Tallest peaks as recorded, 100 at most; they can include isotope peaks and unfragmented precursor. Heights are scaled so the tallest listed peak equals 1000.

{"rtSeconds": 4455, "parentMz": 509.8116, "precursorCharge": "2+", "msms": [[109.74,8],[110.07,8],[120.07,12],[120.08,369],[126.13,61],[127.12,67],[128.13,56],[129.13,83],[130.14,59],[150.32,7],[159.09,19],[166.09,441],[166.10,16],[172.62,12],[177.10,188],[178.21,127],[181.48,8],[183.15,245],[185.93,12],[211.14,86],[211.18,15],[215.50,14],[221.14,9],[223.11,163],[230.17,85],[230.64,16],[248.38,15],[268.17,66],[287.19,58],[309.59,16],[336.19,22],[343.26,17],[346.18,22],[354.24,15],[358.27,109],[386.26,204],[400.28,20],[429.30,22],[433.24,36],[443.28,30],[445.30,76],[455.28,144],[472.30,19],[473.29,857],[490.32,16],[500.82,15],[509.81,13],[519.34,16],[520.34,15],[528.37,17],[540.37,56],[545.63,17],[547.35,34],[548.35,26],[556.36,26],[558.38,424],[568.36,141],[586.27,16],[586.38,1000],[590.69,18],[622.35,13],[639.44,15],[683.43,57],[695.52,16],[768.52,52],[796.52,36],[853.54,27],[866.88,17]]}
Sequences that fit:
- [TMT6plex]-GVSLPLGF	99%
PTMs: a TMT 6/10/11-plex tag on the N-terminus
Molecular formula: C46[13C]4H80N9[15N]O12
Calculated monoisotopic mass: 1017.6062 Da
Precursor mass error: +2.4 ppm
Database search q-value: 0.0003
Observed mass: 1017.609 Da
Termini: one end was not made by the enzyme
Residues the ladder does not order: none
Ion assignments:
120.08 → imm(F)
126.13 → tag reporter
127.12 → tag reporter
128.13 → tag reporter
129.13 → tag reporter
130.14 → tag reporter
166.09 → y1
183.15 → internal LP-28
211.14 → internal LP
223.11 → y2
230.17 → tag ion
268.17 → internal PLG
287.19 → b1
336.19 → y3
358.27 → a2
386.26 → b2
433.24 → y4
445.30 → a3
455.28 → b3-18
473.29 → b3
509.81 → parent^2+
558.38 → a4
568.36 → b4-18
586.38 → b4
683.43 → b5
768.52 → a6
796.52 → b6
853.54 → b7

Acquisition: Species: Mus musculus. Experimental condition: run type: fraction series; material: soleus muscle. The digesting enzyme was trypsin. These are HCD spectra acquired on LTQ Orbitrap Elite.